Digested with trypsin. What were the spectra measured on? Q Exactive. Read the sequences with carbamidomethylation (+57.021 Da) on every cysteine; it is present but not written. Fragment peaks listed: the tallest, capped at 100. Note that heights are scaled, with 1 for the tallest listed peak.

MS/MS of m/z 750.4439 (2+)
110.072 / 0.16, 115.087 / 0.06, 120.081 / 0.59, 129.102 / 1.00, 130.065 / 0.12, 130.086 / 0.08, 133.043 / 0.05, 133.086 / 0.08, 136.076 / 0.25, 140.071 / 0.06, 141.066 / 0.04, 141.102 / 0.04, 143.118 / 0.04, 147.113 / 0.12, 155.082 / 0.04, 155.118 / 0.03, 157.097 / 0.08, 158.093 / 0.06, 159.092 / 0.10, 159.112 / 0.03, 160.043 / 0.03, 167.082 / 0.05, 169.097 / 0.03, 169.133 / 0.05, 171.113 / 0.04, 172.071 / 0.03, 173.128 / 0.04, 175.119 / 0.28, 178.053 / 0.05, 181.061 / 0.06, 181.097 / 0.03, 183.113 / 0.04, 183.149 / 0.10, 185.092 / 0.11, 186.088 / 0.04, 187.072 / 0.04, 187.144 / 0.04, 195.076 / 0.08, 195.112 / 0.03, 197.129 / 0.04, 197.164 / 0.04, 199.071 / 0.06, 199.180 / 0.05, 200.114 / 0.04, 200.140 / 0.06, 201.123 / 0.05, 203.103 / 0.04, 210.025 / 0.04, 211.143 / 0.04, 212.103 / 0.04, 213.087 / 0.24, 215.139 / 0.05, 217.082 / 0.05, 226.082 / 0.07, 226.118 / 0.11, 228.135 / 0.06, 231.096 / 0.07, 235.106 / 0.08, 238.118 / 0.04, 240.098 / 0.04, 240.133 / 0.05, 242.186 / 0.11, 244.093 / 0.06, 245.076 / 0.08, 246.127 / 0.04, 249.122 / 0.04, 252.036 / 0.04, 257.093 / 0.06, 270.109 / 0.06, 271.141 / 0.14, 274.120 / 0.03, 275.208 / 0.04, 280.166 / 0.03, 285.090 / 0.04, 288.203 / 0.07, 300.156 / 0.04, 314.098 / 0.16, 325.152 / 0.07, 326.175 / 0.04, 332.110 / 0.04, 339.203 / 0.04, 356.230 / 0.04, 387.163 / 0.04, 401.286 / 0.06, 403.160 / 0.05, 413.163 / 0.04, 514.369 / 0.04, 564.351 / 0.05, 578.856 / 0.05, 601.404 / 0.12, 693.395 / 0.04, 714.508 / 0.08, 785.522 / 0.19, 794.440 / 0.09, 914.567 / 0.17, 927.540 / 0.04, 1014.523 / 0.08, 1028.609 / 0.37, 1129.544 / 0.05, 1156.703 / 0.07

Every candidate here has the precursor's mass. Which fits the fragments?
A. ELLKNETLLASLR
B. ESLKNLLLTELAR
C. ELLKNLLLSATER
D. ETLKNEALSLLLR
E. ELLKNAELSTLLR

The peptide is ETLKNEALSLLLR (D).

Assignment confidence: 0.99
Annotation:
| m/z | ion |
|---|---|
| 158.09 | y1-NH3 |
| 175.12 | y1 |
| 203.10 | a2 |
| 213.09 | b2-H2O |
| 231.10 | b2 |
| 288.20 | y2 |
| 356.23 | LKN internal |
| 401.29 | y3 |
| 514.37 | y4 |
| 578.86 | y10^2 |
| 601.40 | y5 |
| 785.52 | y7 |
| 914.57 | y8 |
| 1028.61 | y9 |
| 1156.70 | y10 |